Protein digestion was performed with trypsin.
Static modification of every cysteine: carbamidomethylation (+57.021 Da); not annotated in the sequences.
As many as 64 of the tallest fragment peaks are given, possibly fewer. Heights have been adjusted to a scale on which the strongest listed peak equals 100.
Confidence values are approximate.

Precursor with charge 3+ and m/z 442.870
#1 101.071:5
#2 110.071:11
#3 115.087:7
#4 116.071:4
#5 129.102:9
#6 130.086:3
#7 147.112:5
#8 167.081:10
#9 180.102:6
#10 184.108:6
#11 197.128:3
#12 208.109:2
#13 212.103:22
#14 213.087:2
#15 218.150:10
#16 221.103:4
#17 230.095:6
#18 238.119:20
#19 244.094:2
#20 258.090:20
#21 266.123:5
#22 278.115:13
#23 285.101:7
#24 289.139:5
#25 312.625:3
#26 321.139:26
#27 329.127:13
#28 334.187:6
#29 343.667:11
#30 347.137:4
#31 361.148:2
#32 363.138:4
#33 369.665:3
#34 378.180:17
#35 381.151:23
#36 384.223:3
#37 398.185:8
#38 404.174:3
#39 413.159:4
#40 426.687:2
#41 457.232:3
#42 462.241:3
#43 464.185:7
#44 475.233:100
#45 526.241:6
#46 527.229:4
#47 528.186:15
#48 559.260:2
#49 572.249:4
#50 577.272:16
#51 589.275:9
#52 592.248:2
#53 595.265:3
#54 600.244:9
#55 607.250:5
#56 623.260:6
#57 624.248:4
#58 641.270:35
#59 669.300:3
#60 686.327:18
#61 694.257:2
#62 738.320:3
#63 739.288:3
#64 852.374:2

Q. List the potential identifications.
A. IM[+15.9949]HQDPNPCAK
Conf.: confident

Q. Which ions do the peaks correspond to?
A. 147.11: y1, 218.15: y2, 378.18: y3, 475.23: y4, 238.12: y4++, 589.28: y5, 686.33: y6, 343.67: y6++, 607.25: y10++, 398.19: b3, 526.24: b4, 641.27: b5, 321.14: b5++, 738.32: b6, 369.67: b6++, 852.37: b7, 426.69: b7++, 129.10: y1-H2O, 130.09: y1-NH3, 572.25: y5-NH3, 669.30: y6-NH3, 197.13: b2-CH4SO, 334.19: b3-CH4SO, 577.27: b5-CH4SO, 623.26: b5-H2O, 624.25: b5-NH3, 312.63: b5-NH3++, 184.11: internal-PN-CO, 212.10: internal-PN, 213.09: internal-DP, 230.10: internal-PC-CO, 244.09: internal-QD, 258.09: internal-PC, 266.12: internal-HQ, 285.10: internal-M[+15.9949]H, 329.13: internal-PCA, 381.15: internal-HQD, 413.16: internal-M[+15.9949]HQ, 528.19: internal-M[+15.9949]HQD, 101.07: imm(Q), 110.07: imm(H)

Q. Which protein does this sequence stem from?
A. UTP:RNA uridylyltransferase 1 (URT1, O64642), residues 738 to 748 (other genes whose proteins hold it: 3).

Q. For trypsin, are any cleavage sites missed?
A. Missed cleavages: none.

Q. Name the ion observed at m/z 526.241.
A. Ion b4 is the peak at m/z 526.241: the first 4 residues (IMHQ), charge 1+.